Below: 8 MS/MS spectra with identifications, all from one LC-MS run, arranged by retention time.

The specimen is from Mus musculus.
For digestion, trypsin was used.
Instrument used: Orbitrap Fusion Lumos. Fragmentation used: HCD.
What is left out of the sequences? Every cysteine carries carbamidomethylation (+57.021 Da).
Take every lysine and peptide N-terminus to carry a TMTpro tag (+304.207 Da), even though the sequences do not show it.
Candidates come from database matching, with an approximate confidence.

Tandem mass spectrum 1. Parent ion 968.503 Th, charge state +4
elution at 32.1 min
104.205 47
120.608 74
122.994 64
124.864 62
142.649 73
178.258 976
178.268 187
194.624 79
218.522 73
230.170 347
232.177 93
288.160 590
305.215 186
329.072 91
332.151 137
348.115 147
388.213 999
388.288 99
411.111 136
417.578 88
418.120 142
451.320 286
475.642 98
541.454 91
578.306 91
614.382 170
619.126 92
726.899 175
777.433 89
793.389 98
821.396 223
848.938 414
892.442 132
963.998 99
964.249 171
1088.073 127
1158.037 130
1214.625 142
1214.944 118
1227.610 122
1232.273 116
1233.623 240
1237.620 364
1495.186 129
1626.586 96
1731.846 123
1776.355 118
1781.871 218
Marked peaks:
451.32,y1 +K
614.38,y5 2+
1088.07,y14 2+
578.31,b3 +SGE
821.40,b5 +NE
892.44,b6 +A
726.90,b8 2+ +QK
848.94,b10 2+ +ED
1158.04,b16 2+
1731.85,y23-NH3 2+
964.00,parent-H2O 4+
964.25,parent-NH3 4+
305.22,intact tag
Leading candidate: SGENEAQKEDSEDTGELSESQEKK
ID confidence: 0.90
Matched intensity: 26%
Measured neutral mass: 3869.983 Da

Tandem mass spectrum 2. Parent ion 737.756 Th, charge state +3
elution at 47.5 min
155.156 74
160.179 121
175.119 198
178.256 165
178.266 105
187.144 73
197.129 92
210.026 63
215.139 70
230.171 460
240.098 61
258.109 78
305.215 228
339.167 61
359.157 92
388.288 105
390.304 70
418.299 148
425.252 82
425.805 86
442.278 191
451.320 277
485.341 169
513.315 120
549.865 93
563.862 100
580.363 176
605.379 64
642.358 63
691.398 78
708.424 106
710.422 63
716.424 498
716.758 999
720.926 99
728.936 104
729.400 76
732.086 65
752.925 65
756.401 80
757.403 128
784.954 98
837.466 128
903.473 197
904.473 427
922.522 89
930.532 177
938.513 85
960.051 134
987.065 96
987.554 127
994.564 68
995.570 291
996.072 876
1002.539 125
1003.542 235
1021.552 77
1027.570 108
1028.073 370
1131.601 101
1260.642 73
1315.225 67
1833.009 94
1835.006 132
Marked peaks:
451.32,y1 +K
580.36,y2 +E
708.42,y3 +Q
837.47,y4 +E
938.51,y5 +T
418.30,b1 +L
425.81,b2 2+ +K
563.86,b4 2+ +FE
691.40,y3-NH3
1021.55,y6-CH4SO
390.30,a1
716.42,parent-CH4SO 3+
732.09,parent-NH3 3+
305.22,intact tag
716.76,parent-CH4SO 3+ isotope
Leading candidate: LKFEM(ox)TEQEK
ID confidence: 0.90
Matched intensity: 31%
Measured neutral mass: 2210.246 Da

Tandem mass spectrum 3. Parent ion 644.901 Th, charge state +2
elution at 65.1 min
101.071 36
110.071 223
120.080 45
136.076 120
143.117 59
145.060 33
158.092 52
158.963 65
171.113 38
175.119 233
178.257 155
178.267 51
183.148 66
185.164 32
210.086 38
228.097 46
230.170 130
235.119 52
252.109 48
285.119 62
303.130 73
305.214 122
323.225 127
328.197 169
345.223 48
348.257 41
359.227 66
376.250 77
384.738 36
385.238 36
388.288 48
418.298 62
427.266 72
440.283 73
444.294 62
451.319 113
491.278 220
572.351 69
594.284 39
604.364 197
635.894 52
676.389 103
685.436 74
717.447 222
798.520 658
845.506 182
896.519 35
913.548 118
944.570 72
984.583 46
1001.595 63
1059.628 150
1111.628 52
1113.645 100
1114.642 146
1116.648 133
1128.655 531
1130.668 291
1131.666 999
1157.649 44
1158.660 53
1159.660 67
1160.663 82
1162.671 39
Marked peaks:
175.12,y1 +R
345.22,y3 +GL
444.29,y4 +V
572.35,y5 +Q
685.44,y6 +L
798.52,y7 +I
913.55,y8 +D
376.25,b1 +A
491.28,b2 +D
604.36,b3 +I
717.45,b4 +L
845.51,b5 +Q
944.57,b6 +V
1001.60,b7 +G
158.09,y1-NH3
328.20,y3-NH3
427.27,y4-NH3
896.52,y8-NH3
348.26,a1
635.89,parent-H2O 2+
101.07,Q immonium
305.21,intact tag
Leading candidate: ADILQVGLR
ID confidence: 0.99
Matched intensity: 38%
Measured neutral mass: 1287.787 Da

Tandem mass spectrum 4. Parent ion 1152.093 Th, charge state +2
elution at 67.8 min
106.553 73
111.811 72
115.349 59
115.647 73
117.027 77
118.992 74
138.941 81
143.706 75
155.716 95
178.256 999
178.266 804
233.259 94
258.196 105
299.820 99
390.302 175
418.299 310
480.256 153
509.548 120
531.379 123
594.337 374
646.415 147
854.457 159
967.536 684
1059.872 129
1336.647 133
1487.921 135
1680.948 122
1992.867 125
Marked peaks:
594.34,y5
854.46,y7 +PY
967.54,y8 +L
418.30,b1 +I
531.38,b2 +L
646.42,b3 +D
1336.65,b9
480.26,y4-NH3
390.30,a1
Leading candidate: ILDETEDTDLPYPPPQR
ID confidence: 0.90
Matched intensity: 40%
Measured neutral mass: 2302.171 Da

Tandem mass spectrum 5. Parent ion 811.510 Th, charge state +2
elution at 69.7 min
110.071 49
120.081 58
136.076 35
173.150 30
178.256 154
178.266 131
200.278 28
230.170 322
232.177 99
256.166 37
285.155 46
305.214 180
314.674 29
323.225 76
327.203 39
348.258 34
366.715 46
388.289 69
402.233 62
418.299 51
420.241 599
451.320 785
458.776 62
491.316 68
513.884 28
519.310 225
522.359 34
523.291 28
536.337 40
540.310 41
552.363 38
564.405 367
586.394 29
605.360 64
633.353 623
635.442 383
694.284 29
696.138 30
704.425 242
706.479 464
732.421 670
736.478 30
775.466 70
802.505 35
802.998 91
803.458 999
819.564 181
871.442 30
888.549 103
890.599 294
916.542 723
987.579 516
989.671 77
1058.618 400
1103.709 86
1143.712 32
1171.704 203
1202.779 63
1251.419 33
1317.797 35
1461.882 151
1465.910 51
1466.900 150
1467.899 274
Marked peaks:
451.32,y1 +K
564.41,y2 +I
635.44,y3 +A
706.48,y4 +A
819.56,y5 +I
890.60,y6 +A
989.67,y7 +V
1103.71,y8 +N
552.36,y8 2+
1202.78,y9 +V
420.24,b1 +D
519.31,b2 +V
633.35,b3 +N
732.42,b4 +V
803.46,b5 +A
916.54,b6 +I
987.58,b7 +A
1058.62,b8 +A
1171.70,b9 +I
491.32,a2
605.36,a3
704.43,a4
775.47,a5
888.55,a6
1143.71,a9
802.51,parent-H2O 2+
803.00,parent-NH3 2+
256.17,internal AIA
285.16,internal NVA
327.20,internal AIAA
305.21,intact tag
Leading candidate: DVNVAIAAIK
ID confidence: 0.99
Matched intensity: 79%
Measured neutral mass: 1621.005 Da

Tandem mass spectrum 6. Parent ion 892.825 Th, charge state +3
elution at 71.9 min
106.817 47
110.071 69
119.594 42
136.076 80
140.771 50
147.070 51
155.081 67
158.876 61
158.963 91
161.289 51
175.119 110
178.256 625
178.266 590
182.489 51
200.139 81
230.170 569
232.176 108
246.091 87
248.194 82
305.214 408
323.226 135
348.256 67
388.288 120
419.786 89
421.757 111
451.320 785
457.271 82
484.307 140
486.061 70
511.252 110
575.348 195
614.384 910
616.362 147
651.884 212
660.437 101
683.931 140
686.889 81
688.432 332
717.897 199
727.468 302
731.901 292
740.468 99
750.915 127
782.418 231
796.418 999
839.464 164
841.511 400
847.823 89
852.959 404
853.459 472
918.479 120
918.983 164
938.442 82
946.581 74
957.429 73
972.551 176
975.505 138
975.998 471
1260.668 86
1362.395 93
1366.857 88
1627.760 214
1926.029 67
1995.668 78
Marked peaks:
451.32,y1 +K
614.38,y2 +Y
727.47,y3 +I
841.51,y4 +N
972.55,y5 +M
419.79,b2 2+ +TK
484.31,b3 2+ +E
616.36,b5 2+ +YT
651.88,b6 2+ +A
731.90,b7 2+ +C
796.42,b8 2+ +E
852.96,b9 2+ +L
918.48,b10 2+ +M
975.51,b11 2+ +N
246.09,internal MN
136.08,Y immonium
305.21,intact tag
853.46,b9 2+ isotope
918.98,b10 2+ isotope
Leading candidate: TKEYTACELMNIYK
ID confidence: 0.99
Matched intensity: 49%
Measured neutral mass: 2675.453 Da

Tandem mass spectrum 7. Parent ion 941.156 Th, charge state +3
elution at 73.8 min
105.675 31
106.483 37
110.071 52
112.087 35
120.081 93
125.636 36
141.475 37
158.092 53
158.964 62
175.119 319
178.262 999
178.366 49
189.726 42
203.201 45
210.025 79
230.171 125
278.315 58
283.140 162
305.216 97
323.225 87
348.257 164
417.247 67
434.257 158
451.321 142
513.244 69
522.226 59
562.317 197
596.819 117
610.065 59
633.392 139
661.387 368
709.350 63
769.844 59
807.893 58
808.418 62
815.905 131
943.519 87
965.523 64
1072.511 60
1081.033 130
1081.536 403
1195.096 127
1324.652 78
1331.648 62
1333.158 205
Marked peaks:
175.12,y1 +R
417.25,y3 +LE
709.35,y5 +YE
808.42,y6 +V
596.82,y9 2+ +LDR
815.91,y13 2+
1081.03,y18 2+
434.26,b1 +E
562.32,b3 +AG
661.39,b4 +V
943.52,b7 +PGQ
158.09,y1-NH3
1072.51,y18-NH3 2+
633.39,a4
283.14,internal PGQ
112.09,R-NH3 immonium
120.08,F immonium
305.22,intact tag
Leading candidate: EAGVPGQFTPPEDLDRVYELER
ID confidence: 0.90
Matched intensity: 42%
Measured neutral mass: 2820.446 Da

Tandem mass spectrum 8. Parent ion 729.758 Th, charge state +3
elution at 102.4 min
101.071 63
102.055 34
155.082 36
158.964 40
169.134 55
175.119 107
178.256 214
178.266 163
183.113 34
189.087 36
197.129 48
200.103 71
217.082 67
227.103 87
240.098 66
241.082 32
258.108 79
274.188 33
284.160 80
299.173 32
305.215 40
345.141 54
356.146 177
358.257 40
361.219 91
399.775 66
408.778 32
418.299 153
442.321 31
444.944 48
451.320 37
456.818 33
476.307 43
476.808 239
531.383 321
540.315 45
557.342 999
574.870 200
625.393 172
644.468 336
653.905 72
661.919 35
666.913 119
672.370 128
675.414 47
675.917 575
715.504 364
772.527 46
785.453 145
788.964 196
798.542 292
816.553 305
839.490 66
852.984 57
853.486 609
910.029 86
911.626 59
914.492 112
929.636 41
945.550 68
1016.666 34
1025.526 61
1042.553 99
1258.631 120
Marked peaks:
175.12,y1 +R
274.19,y2 +V
361.22,y3 +S
557.34,y5 +PV
672.37,y6 +D
785.45,y7 +L
914.49,y8 +E
1042.55,y9 +Q
1258.63,y11 +SE
418.30,b1 +L
531.38,b2 +L
644.47,b3 +L
715.50,b4 +A
816.55,b5 +T
929.64,b6 +I
1016.67,b7 +S
540.32,y5-NH3
1025.53,y9-NH3
798.54,b5-H2O
911.63,b6-H2O
169.13,internal PV-CO
189.09,internal SE-CO
197.13,internal PV
217.08,internal SE
240.10,internal EQ-H2O
258.11,internal EQ
284.16,internal PVS
345.14,internal SEQ
101.07,Q immonium
102.06,E immonium
305.22,intact tag
Leading candidate: LLLATISEQELDPVSVR
ID confidence: 0.99
Matched intensity: 54%
Measured neutral mass: 2186.252 Da